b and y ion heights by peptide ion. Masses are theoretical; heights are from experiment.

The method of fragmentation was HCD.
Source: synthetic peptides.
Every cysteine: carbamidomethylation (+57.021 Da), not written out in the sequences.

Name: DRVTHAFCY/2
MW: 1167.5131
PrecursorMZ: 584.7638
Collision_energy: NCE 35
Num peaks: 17
182.0812 6 y1+
272.1353 5 b2+
305.1588 100 b5++
340.6774 68 b6++
342.1118 35 y2+
371.2037 2 b3+
414.2116 13 b7++
472.2514 13 b4+
489.1802 2 y3+
494.2269 3 b8++
527.2504 1 y8++
609.3104 31 b5+
680.3475 34 b6+
697.2762 1 y5+
798.3239 1 y6+
827.4158 17 b7+
987.4465 1 b8+

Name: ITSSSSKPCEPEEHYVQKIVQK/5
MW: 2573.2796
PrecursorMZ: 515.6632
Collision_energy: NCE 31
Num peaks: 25
147.1128 46 y1+
215.1390 66 b2+
244.1656 6 y4++
275.1714 15 y2+
374.2398 20 y3+
476.2351 7 b5+
487.3239 13 y4+
499.9402 26 y12+++
503.3082 8 y8++
571.8376 14 y9++
596.2979 14 y14+++
615.4188 8 y5+
628.6489 30 y15+++
636.3589 18 y10++
671.3472 20 y16+++
700.3578 32 y17+++
729.3685 82 y18+++
743.4774 12 y6+
749.4066 44 y12++
758.3792 100 y19+++
787.3899 37 y20+++
788.4149 18 b8+
842.5458 12 y7+
942.4697 71 y15++
1005.6091 11 y8+

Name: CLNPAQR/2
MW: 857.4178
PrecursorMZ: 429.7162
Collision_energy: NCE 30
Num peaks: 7
175.1190 30 y1+
274.1220 26 b2+
303.1775 4 y2+
388.1649 8 b3+
471.2674 85 y4+
585.3104 100 y5+
698.3944 6 y6+

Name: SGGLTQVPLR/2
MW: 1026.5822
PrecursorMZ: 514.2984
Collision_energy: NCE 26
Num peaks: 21
145.0608 7 b2+
175.1190 5 y1+
202.0822 27 b3+
288.2030 1 y2+
306.6950 1 y5++
315.1663 16 b4+
357.2189 9 y6++
385.2558 65 y3+
413.7609 5 y7++
416.2140 11 b5+
442.2716 2 y8++
470.7823 1 y9++
484.3242 34 y4+
544.2725 6 b6+
612.3828 46 y5+
643.3409 10 b7+
713.4304 100 y6+
826.5145 5 y7+
853.4778 1 b9+
883.5359 8 y8+
940.5574 1 y9+